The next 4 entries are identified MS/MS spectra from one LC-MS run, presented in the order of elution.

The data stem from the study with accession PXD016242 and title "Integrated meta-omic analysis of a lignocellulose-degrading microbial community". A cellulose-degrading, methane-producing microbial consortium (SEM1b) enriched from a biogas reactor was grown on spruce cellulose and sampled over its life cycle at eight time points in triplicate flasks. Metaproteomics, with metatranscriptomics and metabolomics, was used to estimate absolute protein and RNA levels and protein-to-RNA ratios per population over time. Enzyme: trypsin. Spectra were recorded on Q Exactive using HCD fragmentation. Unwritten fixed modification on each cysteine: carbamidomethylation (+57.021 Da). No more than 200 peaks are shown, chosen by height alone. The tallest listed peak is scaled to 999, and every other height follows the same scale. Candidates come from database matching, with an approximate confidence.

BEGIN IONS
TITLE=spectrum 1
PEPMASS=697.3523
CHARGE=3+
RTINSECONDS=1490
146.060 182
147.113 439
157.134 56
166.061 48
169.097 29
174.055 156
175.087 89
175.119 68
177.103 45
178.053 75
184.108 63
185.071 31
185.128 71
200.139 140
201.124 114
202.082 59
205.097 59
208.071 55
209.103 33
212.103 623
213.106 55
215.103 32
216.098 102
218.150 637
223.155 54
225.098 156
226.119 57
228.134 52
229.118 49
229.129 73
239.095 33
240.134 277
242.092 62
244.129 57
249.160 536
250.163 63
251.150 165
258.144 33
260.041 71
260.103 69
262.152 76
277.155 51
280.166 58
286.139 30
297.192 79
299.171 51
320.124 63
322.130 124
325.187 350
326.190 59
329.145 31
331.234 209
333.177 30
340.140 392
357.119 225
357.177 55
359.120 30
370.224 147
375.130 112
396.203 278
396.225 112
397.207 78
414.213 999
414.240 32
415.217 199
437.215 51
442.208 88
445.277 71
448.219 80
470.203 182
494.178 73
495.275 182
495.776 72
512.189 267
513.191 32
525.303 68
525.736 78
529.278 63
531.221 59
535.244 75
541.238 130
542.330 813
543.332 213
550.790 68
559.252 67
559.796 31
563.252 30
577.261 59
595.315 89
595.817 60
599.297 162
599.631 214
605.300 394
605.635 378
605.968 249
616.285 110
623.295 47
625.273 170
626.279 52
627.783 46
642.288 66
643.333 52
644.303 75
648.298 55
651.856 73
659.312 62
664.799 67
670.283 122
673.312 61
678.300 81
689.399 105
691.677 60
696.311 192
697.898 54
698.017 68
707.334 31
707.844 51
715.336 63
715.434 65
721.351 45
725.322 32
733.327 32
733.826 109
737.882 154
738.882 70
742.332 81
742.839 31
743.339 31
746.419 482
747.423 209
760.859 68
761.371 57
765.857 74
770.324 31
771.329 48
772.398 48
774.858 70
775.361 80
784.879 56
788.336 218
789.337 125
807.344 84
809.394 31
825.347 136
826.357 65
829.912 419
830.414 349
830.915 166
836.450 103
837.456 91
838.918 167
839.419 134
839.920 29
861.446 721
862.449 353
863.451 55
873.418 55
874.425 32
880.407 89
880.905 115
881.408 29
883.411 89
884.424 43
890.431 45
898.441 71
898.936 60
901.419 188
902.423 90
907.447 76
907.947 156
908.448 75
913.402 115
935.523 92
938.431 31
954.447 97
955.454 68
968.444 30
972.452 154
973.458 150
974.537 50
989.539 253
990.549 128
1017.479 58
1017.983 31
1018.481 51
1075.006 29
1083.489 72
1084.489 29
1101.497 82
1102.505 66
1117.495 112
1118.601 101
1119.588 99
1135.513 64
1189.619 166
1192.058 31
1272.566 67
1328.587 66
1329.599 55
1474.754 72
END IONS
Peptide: YLHW[Oxidation]GDLAEKDGFPNIAK, 0.90
Peak labels: 147.113 y1+, 157.134 LA-CO internal, 177.103 GF-CO internal, 184.108 PN-CO internal, 185.128 LA internal, 200.139 y2-H2O+, 201.124 y2-NH3+, 205.097 GF internal, 212.103 PN internal, 213.106 PN internal M+1, 218.150 y2+, 223.155 LH-CO internal, 228.134 NI internal, 229.118 DL internal, 240.134 EK-H2O internal, 244.129 KD internal, 249.160 a2+, 250.163 a2+ M+1, 251.150 LH internal, 258.144 EK internal, 260.103 W[Oxidation]G internal, 277.155 b2+, 286.139 GDL internal, 299.171 NIA internal, 320.124 DGF internal, 325.187 PNI internal, 326.190 PNI internal M+1, 331.234 y3+, 340.140 HW[Oxidation] internal, 357.177 GDLA internal, 375.130 W[Oxidation]GD internal, 396.203 b3-H2O+, 396.225 PNIA internal, 397.207 b3-H2O+ M+1, 414.213 b3+, 415.217 b3+ M+1, 442.208 b7-H2O++, 445.277 y4+, 448.219 KDGF internal, 495.275 y9++, 495.776 y9++ M+1, 512.189 HW[Oxidation]GD internal, 513.191 HW[Oxidation]GD internal M+1, 525.303 y5-NH3+, 542.330 y5+, 543.332 y5+ M+1, 550.790 y10-H2O++, 559.796 y10++, 595.315 y11++, 595.817 y11++ M+1, 605.300 y16+++, 605.635 y16+++ M+1, 605.968 y16+++ M+2, 616.285 b4+, 651.856 y12++, 673.312 b5+, 689.399 y6+, 691.677 p-NH3+++, 737.882 y14++, 746.419 y7+, 747.423 y7+ M+1, 765.857 b13-H2O++, 770.324 b6-H2O+, 774.858 b13++, 775.361 b13++ M+1, 788.336 b6+, 789.337 b6+ M+1, 829.912 y15-H2O++, 830.414 y15-H2O++ M+1, 830.915 y15-H2O++ M+2, 838.918 y15++, 839.419 y15++ M+1, 839.920 y15++ M+2, 861.446 y8+, 862.449 y8+ M+1, 863.451 y8+ M+2, 880.407 b15++, 880.905 b15++ M+1, 881.408 b15++ M+2, 883.411 b7-H2O+, 898.441 y16-H2O++, 898.936 y16-H2O++ M+1, 901.419 b7+, 902.423 b7+ M+1, 907.447 y16++, 907.947 y16++ M+1, 908.448 y16++ M+2, 954.447 b8-H2O+, 955.454 b8-H2O+ M+1, 972.452 b8+, 973.458 b8+ M+1, 989.539 y9+, 990.549 y9+ M+1, 1083.489 b9-H2O+, 1084.489 b9-H2O+ M+1, 1101.497 b9+, 1102.505 b9+ M+1, 1189.619 y11+, 1474.754 y14+

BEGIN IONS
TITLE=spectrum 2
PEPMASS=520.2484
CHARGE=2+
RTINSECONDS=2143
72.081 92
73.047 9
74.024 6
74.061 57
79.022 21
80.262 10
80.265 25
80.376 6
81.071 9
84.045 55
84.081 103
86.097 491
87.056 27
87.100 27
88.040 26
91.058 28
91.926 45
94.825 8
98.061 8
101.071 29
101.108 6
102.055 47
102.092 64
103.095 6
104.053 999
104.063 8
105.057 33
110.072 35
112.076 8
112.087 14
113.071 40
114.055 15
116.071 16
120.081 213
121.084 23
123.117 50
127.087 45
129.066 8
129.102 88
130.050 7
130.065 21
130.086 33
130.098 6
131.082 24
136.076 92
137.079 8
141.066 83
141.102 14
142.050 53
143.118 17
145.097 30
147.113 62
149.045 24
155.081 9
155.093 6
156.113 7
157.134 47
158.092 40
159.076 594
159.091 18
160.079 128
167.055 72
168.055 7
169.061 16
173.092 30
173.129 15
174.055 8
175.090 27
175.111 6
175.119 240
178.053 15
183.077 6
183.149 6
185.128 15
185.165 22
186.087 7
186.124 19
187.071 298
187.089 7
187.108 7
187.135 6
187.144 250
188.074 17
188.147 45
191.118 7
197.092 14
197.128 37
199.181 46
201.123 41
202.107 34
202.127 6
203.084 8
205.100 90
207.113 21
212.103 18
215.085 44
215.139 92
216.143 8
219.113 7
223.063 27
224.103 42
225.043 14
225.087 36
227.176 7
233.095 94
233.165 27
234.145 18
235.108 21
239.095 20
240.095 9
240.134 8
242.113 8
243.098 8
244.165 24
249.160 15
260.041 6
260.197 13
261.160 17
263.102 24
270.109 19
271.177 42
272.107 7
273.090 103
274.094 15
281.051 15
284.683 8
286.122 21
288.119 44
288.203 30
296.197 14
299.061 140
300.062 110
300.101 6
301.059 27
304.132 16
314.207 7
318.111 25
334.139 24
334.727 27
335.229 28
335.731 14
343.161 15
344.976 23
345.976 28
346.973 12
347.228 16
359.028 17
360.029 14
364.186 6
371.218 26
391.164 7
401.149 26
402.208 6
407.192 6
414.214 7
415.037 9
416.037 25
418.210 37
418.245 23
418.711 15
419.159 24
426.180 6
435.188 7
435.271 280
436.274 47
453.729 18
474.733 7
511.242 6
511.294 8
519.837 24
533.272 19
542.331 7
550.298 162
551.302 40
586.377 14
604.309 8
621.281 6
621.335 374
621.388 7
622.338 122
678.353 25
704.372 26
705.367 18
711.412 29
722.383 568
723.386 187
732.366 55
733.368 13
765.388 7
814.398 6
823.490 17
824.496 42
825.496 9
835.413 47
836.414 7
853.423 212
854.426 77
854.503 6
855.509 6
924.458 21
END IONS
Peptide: N[Deamidated]AMTADFLR, 0.99
Peak labels: 74.061 imm(T), 86.097 imm(L/I), 87.100 imm(L/I) M+1, 88.040 a1+, 104.053 imm(M), 105.057 imm(M) M+1, 112.087 imm(R-NH3), 120.081 imm(F), 121.084 imm(F) M+1, 145.097 TA-CO internal, 155.081 TA-H2O internal, 158.092 y1-NH3+, 159.076 a2+, 160.079 a2+ M+1, 169.061 b2-H2O+, 173.092 TA internal, 175.090 AM-CO internal, 175.119 y1+, 187.071 b2+, 203.084 AM internal, 205.100 MT-CO internal, 215.085 MT-H2O internal, 233.095 MT internal, 233.165 FL-CO internal, 235.108 DF-CO internal, 261.160 FL internal, 263.102 DF internal, 270.109 TAD-H2O internal, 271.177 y2-NH3+, 286.122 AMT-H2O internal, 288.119 TAD internal, 288.203 y2+, 300.101 b3-H2O+, 304.132 AMT internal, 318.111 b3+, 334.139 ADF internal, 391.164 a4+, 401.149 b4-H2O+, 418.210 y7-H2O++, 418.245 y3-NH3+, 418.711 y7-H2O++ M+1, 419.159 b4+, 435.188 TADF internal, 435.271 y3+, 436.274 y3+ M+1, 453.729 y8-H2O++, 511.242 p-H2O++, 533.272 y4-NH3+, 550.298 y4+, 551.302 y4+ M+1, 604.309 y5-NH3+, 621.335 y5+, 622.338 y5+ M+1, 704.372 y6-H2O+, 722.383 y6+, 723.386 y6+ M+1, 835.413 y7-H2O+, 836.414 y7-H2O+ M+1, 853.423 y7+, 854.426 y7+ M+1, 924.458 y8+

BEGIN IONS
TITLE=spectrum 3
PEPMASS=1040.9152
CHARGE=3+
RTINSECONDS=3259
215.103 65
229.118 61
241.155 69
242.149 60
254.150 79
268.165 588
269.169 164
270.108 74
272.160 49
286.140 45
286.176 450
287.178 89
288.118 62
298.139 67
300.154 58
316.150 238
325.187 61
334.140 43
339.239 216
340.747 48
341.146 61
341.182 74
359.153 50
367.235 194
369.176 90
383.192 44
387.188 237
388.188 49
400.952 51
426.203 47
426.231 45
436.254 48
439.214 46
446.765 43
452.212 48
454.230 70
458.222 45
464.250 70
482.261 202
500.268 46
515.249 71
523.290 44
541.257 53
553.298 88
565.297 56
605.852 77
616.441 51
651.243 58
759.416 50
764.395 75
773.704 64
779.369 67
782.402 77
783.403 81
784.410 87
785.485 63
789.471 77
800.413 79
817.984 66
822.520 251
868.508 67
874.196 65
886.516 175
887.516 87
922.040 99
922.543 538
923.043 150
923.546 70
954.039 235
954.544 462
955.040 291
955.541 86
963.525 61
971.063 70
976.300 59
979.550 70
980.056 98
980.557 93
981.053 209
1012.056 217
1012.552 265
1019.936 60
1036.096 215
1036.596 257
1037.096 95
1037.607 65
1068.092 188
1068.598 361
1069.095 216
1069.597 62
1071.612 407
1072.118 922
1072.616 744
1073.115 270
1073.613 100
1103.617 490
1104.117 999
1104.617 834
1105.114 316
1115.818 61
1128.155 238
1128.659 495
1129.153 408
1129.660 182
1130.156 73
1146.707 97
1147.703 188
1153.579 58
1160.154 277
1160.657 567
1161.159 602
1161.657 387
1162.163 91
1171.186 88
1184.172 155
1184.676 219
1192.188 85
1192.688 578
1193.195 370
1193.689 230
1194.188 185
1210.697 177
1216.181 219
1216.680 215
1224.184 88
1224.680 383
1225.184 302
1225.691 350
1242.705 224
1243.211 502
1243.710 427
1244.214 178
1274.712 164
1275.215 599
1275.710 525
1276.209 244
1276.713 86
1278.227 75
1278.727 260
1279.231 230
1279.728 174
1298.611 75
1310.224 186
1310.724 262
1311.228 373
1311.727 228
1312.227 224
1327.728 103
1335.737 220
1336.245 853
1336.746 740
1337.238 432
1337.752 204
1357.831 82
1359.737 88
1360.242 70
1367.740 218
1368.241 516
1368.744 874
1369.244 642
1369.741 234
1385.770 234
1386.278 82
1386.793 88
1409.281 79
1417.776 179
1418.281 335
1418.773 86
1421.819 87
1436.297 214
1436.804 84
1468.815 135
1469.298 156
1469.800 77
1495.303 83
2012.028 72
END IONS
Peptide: IATVDATQIALDCIGRPIPNIPIM[Oxidation]GALIR via the M+2 peak, 0.90
Peak labels: 242.149 GAL internal, 254.150 ATV-H2O internal, 268.165 b3-H2O+, 269.169 b3-H2O+ M+1, 270.108 DAT-H2O internal, 272.160 ATV internal, 286.140 VDA internal, 286.176 b3+, 287.178 b3+ M+1, 288.118 DAT internal, 298.139 TVD-H2O internal, 300.154 ALD internal, 316.150 TVD internal, 325.187 IPN internal, 367.235 b4-H2O+, 387.188 ATVD internal, 388.188 ATVD internal M+1, 482.261 b5-H2O+, 500.268 b5+, 553.298 b6-H2O+, 605.852 y11++, 782.402 b8-H2O+, 783.403 b8-H2O+ M+1, 784.410 b8-H2O+ M+2, 789.471 y7+, 800.413 b8+, 822.520 y8-CH4SO+, 886.516 y8+, 887.516 y8+ M+1, 922.040 y17-CH4SO++, 922.543 y17-CH4SO++ M+1, 923.043 y17-CH4SO++ M+2, 923.546 y17-CH4SO++ M+3, 954.039 y17++, 954.544 y17++ M+1, 955.040 y17++ M+2, 955.541 y17++ M+3, 1036.096 y19-CH4SO++, 1036.596 y19-CH4SO++ M+1, 1037.096 y19-CH4SO++ M+2, 1037.607 y19-CH4SO++ M+3, 1068.092 y19++, 1068.598 y19++ M+1, 1069.095 y19++ M+2, 1069.597 y19++ M+3, 1071.612 y20-CH4SO++, 1072.118 y20-CH4SO++ M+1, 1072.616 y20-CH4SO++ M+2, 1073.115 y20-CH4SO++ M+3, 1103.617 y20++, 1104.117 y20++ M+1, 1104.617 y20++ M+2, 1105.114 y20++ M+3, 1128.155 y21-CH4SO++, 1128.659 y21-CH4SO++ M+1, 1129.153 y21-CH4SO++ M+2, 1129.660 y21-CH4SO++ M+3, 1160.154 y21++, 1160.657 y21++ M+1, 1161.159 y21++ M+2, 1161.657 y21++ M+3, 1192.188 y22-CH4SO++, 1192.688 y22-CH4SO++ M+1, 1193.195 y22-CH4SO++ M+2, 1193.689 y22-CH4SO++ M+3, 1210.697 y11+, 1224.184 y22++, 1224.680 y22++ M+1, 1225.184 y22++ M+2, 1225.691 y22++ M+3, 1242.705 y23-CH4SO++, 1243.211 y23-CH4SO++ M+1, 1243.710 y23-CH4SO++ M+2, 1244.214 y23-CH4SO++ M+3, 1274.712 y23++, 1275.215 y23++ M+1, 1275.710 y23++ M+2, 1276.209 y23++ M+3, 1278.227 y24-CH4SO++, 1278.727 y24-CH4SO++ M+1, 1279.231 y24-CH4SO++ M+2, 1279.728 y24-CH4SO++ M+3, 1310.224 y24++, 1310.724 y24++ M+1, 1311.228 y24++ M+2, 1311.727 y24++ M+3, 1335.737 y25-CH4SO++, 1336.245 y25-CH4SO++ M+1, 1336.746 y25-CH4SO++ M+2, 1337.238 y25-CH4SO++ M+3, 1367.740 y25++, 1368.241 y25++ M+1, 1368.744 y25++ M+2, 1369.244 y25++ M+3

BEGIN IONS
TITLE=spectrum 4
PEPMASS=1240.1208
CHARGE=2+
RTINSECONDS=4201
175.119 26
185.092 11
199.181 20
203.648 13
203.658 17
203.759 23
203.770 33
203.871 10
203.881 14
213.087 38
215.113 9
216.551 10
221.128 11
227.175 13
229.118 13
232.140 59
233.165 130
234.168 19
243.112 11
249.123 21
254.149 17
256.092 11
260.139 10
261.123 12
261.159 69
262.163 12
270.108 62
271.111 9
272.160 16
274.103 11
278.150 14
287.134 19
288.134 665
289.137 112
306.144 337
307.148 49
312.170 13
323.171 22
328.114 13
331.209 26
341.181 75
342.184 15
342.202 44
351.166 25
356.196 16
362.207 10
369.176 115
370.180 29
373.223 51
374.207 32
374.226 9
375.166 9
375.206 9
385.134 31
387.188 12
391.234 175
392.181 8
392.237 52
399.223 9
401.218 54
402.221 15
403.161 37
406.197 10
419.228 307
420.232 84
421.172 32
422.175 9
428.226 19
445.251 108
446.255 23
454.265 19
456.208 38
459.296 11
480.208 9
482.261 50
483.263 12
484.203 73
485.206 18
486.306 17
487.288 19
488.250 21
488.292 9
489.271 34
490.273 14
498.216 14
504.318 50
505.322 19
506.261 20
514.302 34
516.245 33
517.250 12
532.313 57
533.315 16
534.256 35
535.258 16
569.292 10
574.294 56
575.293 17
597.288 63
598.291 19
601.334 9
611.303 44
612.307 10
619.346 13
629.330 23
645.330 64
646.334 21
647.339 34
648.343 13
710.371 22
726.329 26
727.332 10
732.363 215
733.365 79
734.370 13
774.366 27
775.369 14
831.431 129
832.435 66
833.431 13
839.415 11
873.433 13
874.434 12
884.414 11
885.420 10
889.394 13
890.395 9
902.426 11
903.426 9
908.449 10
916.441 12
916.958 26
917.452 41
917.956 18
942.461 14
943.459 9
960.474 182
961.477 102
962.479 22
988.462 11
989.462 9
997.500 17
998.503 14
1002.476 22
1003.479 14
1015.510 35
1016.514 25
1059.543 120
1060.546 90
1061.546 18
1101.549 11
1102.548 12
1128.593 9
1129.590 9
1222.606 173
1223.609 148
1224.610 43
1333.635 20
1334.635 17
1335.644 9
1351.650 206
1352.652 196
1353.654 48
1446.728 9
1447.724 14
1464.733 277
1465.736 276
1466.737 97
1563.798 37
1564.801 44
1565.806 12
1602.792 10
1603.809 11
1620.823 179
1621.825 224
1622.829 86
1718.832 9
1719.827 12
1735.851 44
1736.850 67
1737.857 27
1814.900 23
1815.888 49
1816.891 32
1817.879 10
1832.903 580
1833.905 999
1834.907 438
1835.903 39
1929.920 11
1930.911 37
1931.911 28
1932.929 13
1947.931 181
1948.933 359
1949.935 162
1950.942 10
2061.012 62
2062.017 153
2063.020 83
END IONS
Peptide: GTFIIDPDGVIQ[Deamidated]YVEVSAENVGR, 0.99
Peak labels: 175.119 y1+, 185.092 DP-CO internal, 199.181 II-CO internal, 213.087 DP internal, 215.113 y2-NH3+, 221.128 TF-CO internal, 227.175 II internal, 229.118 ID internal, 232.140 y2+, 233.165 FI-CO internal, 234.168 FI-CO internal M+1, 249.123 TF internal, 261.159 FI internal, 262.163 FI internal M+1, 270.108 PDG internal, 271.111 PDG internal M+1, 278.150 a3+, 288.134 b3-H2O+, 289.137 b3-H2O+ M+1, 306.144 b3+, 307.148 b3+ M+1, 328.114 DPD internal, 331.209 y3+, 342.202 IID internal, 362.207 TFI internal, 369.176 PDGV internal, 370.180 PDGV internal M+1, 385.134 DPDG internal, 387.188 EVSA internal, 391.234 a4+, 392.181 Q[Deamidated]YV internal, 392.237 a4+ M+1, 399.223 GVIQ[Deamidated] internal, 401.218 b4-H2O+, 402.221 b4-H2O+ M+1, 406.197 IQ[Deamidated]Y internal, 419.228 b4+, 420.232 b4+ M+1, 428.226 y4-NH3+, 445.251 y4+, 446.255 y4+ M+1, 482.261 PDGVI internal, 483.263 PDGVI internal M+1, 489.271 FIID internal, 490.273 FIID internal M+1, 504.318 a5+, 505.322 a5+ M+1, 514.302 b5-H2O+, 532.313 b5+, 533.315 b5+ M+1, 574.294 y5+, 575.293 y5+ M+1, 611.303 PDGVIQ[Deamidated] internal, 612.307 PDGVIQ[Deamidated] internal M+1, 619.346 a6+, 629.330 b6-H2O+, 645.330 y6+, 646.334 y6+ M+1, 647.339 b6+, 648.343 b6+ M+1, 732.363 y7+, 733.365 y7+ M+1, 734.370 y7+ M+2, 831.431 y8+, 832.435 y8+ M+1, 908.449 y17-NH3++, 916.441 b9+, 916.958 y17++, 917.452 y17++ M+1, 917.956 y17++ M+2, 942.461 y9-H2O+, 943.459 y9-H2O+ M+1, 960.474 y9+, 961.477 y9+ M+1, 962.479 y9+ M+2, 997.500 b10-H2O+, 998.503 b10-H2O+ M+1, 1015.510 b10+, 1016.514 b10+ M+1, 1059.543 y10+, 1060.546 y10+ M+1, 1061.546 y10+ M+2, 1128.593 b11+, 1129.590 b11+ M+1, 1222.606 y11+, 1223.609 y11+ M+1, 1224.610 y11+ M+2, 1333.635 y12-H2O+, 1334.635 y12-H2O+ M+1, 1335.644 y12-H2O+ M+2, 1351.650 y12+, 1352.652 y12+ M+1, 1353.654 y12+ M+2, 1446.728 y13-H2O+, 1447.724 y13-H2O+ M+1, 1464.733 y13+, 1465.736 y13+ M+1, 1466.737 y13+ M+2, 1563.798 y14+, 1564.801 y14+ M+1, 1565.806 y14+ M+2, 1603.809 y15-NH3+, 1620.823 y15+, 1621.825 y15+ M+1, 1622.829 y15+ M+2, 1718.832 y16-NH3+, 1719.827 y16-NH3+ M+1, 1735.851 y16+, 1736.850 y16+ M+1, 1737.857 y16+ M+2, 1814.900 y17-H2O+, 1815.888 y17-NH3+, 1816.891 y17-NH3+ M+1, 1817.879 y17-NH3+ M+2, 1832.903 y17+, 1833.905 y17+ M+1, 1834.907 y17+ M+2, 1835.903 y17+ M+3, 1929.920 y18-H2O+, 1930.911 y18-NH3+, 1931.911 y18-NH3+ M+1, 1932.929 y18-NH3+ M+2, 1947.931 y18+, 1948.933 y18+ M+1, 1949.935 y18+ M+2, 1950.942 y18+ M+3, 2061.012 y19+